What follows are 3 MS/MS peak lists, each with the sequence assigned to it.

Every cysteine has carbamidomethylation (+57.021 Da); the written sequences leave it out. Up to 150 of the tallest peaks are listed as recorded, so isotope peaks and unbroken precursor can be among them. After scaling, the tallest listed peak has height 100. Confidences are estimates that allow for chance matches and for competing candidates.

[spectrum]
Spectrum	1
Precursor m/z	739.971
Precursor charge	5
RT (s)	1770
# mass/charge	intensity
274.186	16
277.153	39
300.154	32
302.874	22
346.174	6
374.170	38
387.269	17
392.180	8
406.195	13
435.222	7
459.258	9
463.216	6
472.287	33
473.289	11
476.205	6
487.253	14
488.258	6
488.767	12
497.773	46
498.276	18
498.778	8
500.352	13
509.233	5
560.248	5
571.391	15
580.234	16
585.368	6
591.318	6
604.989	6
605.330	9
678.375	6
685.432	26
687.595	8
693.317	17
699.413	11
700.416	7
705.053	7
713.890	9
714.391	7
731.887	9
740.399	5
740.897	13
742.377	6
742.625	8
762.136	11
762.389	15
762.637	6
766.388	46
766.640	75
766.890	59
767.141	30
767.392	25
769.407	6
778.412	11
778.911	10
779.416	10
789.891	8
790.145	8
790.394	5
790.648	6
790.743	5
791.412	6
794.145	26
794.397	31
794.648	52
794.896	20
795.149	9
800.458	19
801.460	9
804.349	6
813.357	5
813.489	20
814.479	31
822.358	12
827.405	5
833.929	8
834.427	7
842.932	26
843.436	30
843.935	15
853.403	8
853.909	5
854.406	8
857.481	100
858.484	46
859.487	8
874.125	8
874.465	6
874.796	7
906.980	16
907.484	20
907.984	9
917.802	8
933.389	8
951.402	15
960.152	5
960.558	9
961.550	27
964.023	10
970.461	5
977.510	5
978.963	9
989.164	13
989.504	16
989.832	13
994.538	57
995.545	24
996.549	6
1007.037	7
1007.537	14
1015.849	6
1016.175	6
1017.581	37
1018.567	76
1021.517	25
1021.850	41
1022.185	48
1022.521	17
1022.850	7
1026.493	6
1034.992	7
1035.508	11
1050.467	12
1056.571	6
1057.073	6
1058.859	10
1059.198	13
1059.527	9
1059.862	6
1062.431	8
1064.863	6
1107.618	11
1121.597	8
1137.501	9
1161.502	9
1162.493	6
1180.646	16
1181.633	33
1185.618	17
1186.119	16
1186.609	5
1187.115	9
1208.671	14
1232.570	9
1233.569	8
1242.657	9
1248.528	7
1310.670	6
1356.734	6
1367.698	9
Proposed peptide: EVYLEPSEEHIEEVSLKEEAFTIHGTNLPVTR
How sure: 99%
Modifications: none | Calculated monoisotopic mass: 3694.8366 Da | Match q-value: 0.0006 | From protein: Laminin subunit alpha-2 (Lama2, Q60675)
Peaks accounted for: 374.170 (b3-H2O), 392.180 (b3), 406.195 (int YLE), 472.287 (y4), 473.289 (y4 13C), 487.253 (b4-H2O), 488.258 (b4-H2O 13C), 488.767 (y9-H2O(2+)), 497.773 (y9(2+)), 498.276 (y9(2+) 13C), 498.778 (y9(2+) 13C2), 509.233 (int EEHI), 580.234 (int PSEEH), 585.368 (y5), 604.989 (y16(3+)), 678.375 (y12(2+)), 693.317 (int PSEEHI), 699.413 (y6), 700.416 (y6 13C), 713.890 (y13(2+)), 714.391 (y13(2+) 13C), 769.407 (y14-H2O(2+)), 778.412 (y14(2+)), 778.911 (y14(2+) 13C), 779.416 (y14(2+) 13C2), 790.743 (y21(3+)), 800.458 (y7), 801.460 (y7 13C), 833.929 (y15-H2O(2+)), 834.427 (y15-H2O(2+) 13C), 842.932 (y15(2+)), 843.436 (y15(2+) 13C), 843.935 (y15(2+) 13C2), 857.481 (y8), 858.484 (y8 13C), 859.487 (y8 13C2), 874.125 (y23(3+)), 874.465 (y23(3+) 13C), 874.796 (y23(3+) 13C2), 906.980 (y16(2+)), 907.484 (y16(2+) 13C), 907.984 (y16(2+) 13C2), 960.152 (y25(3+)), 977.510 (y9-NH3), 989.164 (y26(3+)), 989.504 (y26(3+) 13C), 989.832 (y26(3+) 13C2), 994.538 (y9), 995.545 (y9 13C), 996.549 (y9 13C2), 1007.037 (y18(2+)), 1007.537 (y18(2+) 13C), 1021.517 (y27(3+)), 1021.850 (y27(3+) 13C), 1022.185 (y27(3+) 13C2), 1022.521 (y27(3+) 13C3), 1056.571 (y19(2+)), 1057.073 (y19(2+) 13C), 1107.618 (y10), 1185.618 (y21(2+)), 1186.119 (y21(2+) 13C), 1208.671 (y11)
Likely interfering peptide: LGEYGFQNAILVR (2+, m/z 740.40): 274.186 (y2), 300.154 (b3), 387.269 (y3), 463.216 (b4), 500.352 (y4), 571.391 (y5), 685.432 (y6), 813.489 (y7), 960.558 (y8), 1017.581 (y9), 1180.646 (y10)

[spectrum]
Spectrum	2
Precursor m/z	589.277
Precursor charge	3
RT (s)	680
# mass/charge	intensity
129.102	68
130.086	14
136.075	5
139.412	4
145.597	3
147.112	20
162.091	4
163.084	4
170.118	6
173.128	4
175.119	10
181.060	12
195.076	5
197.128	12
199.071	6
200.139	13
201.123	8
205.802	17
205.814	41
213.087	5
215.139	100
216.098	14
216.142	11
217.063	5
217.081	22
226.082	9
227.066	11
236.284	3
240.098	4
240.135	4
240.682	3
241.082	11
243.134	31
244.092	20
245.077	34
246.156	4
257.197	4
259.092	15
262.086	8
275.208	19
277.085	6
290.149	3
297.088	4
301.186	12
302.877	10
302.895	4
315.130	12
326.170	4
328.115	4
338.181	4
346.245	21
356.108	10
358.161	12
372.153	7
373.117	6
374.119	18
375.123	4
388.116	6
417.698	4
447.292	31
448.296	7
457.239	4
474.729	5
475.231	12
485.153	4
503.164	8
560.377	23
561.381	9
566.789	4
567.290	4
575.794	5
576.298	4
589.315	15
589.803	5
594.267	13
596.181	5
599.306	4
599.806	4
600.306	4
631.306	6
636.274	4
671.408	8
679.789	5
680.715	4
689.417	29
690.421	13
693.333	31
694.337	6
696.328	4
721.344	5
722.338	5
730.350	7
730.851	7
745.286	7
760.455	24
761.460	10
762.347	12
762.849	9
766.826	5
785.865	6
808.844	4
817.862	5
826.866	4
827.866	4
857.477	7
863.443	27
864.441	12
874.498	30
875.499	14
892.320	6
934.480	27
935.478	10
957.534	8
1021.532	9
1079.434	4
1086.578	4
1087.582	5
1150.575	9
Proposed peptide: LEDEEEM[Oxidation]NAELTAKK
How sure: 99%
Modifications: oxidation on M7 | Calculated monoisotopic mass: 1764.8088 Da | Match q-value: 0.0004
Peaks accounted for: 129.102 (y1-H2O), 130.086 (y1-NH3), 147.112 (y1), 215.139 (a2), 216.142 (a2 13C), 243.134 (b2), 257.197 (y2-H2O), 275.208 (y2), 301.186 (int TAK), 315.130 (int NAE), 346.245 (y3), 356.108 (int EDE-H2O), 358.161 (b3), 374.119 (int EDE), 375.123 (int EDE 13C), 447.292 (y4), 448.296 (y4 13C), 503.164 (int EDEE), 560.377 (y5), 561.381 (y5 13C), 566.789 (y10-H2O(2+)), 567.290 (y10-H2O(2+) 13C), 575.794 (y10(2+)), 576.298 (y10(2+) 13C), 631.306 (y11-H2O(2+)), 671.408 (y6-H2O), 689.417 (y6), 690.421 (y6 13C), 730.350 (y13-CH4SO(2+)), 730.851 (y13-CH4SO(2+) 13C), 745.286 (b6), 760.455 (y7), 761.460 (y7 13C), 762.347 (y13(2+)), 762.849 (y13(2+) 13C), 817.862 (y14-H2O(2+)), 826.866 (y14(2+)), 857.477 (y8-NH3), 874.498 (y8), 875.499 (y8 13C), 892.320 (b7), 957.534 (y9-CH4SO), 1021.532 (y9), 1086.578 (y10-CH4SO), 1087.582 (y10-CH4SO 13C), 1150.575 (y10)

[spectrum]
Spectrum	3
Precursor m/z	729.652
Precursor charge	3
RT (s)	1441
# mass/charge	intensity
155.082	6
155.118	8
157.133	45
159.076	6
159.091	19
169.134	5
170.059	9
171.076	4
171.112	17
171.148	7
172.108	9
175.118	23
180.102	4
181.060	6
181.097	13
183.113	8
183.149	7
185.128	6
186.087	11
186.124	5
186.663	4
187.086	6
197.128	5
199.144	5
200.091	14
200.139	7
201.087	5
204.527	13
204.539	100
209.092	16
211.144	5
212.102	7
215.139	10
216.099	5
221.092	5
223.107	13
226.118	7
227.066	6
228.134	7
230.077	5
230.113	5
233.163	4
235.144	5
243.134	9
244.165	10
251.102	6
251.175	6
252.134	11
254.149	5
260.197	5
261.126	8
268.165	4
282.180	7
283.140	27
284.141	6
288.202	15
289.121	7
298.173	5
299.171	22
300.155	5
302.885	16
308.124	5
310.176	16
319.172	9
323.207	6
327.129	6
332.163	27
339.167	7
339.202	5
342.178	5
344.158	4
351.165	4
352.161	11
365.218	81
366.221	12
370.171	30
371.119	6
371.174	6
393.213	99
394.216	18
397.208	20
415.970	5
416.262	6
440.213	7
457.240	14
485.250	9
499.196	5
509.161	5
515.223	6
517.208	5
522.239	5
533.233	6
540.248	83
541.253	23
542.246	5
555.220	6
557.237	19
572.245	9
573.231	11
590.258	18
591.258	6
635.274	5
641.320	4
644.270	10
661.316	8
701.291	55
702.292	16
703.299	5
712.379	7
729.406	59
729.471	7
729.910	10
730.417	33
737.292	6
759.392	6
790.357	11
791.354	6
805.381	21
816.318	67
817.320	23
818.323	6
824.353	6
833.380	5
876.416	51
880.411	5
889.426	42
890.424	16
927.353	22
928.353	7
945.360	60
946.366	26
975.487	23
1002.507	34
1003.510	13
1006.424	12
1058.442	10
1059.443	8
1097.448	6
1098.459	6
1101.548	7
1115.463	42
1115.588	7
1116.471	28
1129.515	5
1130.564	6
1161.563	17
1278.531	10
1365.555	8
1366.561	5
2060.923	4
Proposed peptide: [Gln->pyro-Glu]-QPAIM[Oxidation]PGQSYGLEDGSCSYK
How sure: 99%
Modifications: cyclisation to pyroglutamate on the N-terminus and oxidation on M5 | Calculated monoisotopic mass: 2185.9296 Da | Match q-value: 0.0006 | From protein: Heterogeneous nuclear ribonucleoprotein L (Hnrnpl, Q8R081)
Peaks accounted for: 181.097 (a2), 209.092 (b2), 252.134 (a3), 282.180 (int PAI), 283.140 (int PGQ), 284.141 (int PGQ 13C), 300.155 (int GLE), 308.124 (int SYG), 310.176 (y2), 332.163 (int AIM[Oxidation]), 365.218 (a4), 366.221 (a4 13C), 370.171 (int PGQS), 371.174 (int PGQS 13C), 393.213 (b4), 394.216 (b4 13C), 397.208 (y3), 522.239 (b5-H2O), 533.233 (int PGQSY), 540.248 (b5), 541.253 (b5 13C), 557.237 (y4), 590.258 (int PGQSYG), 591.258 (int PGQSYG 13C), 644.270 (y5), 701.291 (y6), 702.292 (y6 13C), 703.299 (y6 13C2), 816.318 (y7), 817.320 (y7 13C), 818.323 (y7 13C2), 824.353 (y15(2+)), 927.353 (y8-H2O), 928.353 (y8-H2O 13C), 945.360 (y8), 946.366 (y8 13C), 1058.442 (y9), 1059.443 (y9 13C), 1097.448 (y10-H2O), 1098.459 (y10-H2O 13C), 1115.463 (y10), 1116.471 (y10 13C), 1278.531 (y11), 1365.555 (y12), 1366.561 (y12 13C)

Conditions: The biological source of the sample is Mus musculus. Proteolytic enzyme: trypsin. Precursors were fragmented using HCD; instrument: Q Exactive.